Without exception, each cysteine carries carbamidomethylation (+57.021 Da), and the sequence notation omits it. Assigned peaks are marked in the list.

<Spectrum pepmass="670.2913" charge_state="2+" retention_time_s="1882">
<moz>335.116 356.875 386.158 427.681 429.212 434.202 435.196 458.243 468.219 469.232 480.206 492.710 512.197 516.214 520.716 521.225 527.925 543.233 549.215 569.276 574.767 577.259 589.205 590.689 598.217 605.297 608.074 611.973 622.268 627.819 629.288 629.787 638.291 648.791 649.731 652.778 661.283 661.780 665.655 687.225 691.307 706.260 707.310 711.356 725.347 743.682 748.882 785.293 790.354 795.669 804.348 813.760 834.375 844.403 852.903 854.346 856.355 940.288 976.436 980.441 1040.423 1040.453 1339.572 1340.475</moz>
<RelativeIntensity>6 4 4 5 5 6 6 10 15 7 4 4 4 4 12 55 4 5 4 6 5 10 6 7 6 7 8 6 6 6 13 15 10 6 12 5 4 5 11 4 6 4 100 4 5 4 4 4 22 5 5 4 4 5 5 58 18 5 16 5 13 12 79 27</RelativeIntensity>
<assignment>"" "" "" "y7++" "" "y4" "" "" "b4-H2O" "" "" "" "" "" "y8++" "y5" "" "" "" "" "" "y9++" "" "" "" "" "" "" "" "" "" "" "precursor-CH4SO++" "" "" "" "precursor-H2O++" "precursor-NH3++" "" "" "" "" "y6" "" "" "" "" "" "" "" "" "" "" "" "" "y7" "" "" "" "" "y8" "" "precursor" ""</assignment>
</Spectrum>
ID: EGLWM[Oxidation]WSDGSR, probability 99%
Modifications: oxidation on M5 | Molecular formula: C58H82N16O19S | Error: +1.3 ppm | Backbone bonds with an ion: 6 of 10 | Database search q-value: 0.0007 | Neutral mass: 1338.568 Da | Residues the ladder does not order: E1-G2, D8-R11

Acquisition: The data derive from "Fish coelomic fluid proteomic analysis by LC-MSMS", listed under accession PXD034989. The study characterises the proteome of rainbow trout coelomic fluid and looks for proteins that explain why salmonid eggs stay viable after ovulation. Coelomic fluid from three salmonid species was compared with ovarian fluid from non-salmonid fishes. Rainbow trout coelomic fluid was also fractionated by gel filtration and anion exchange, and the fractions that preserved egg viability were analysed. Sample details: organism: Oncorhynchus mykiss. Enzyme: trypsin. Instrument for these spectra: timsTOF Pro.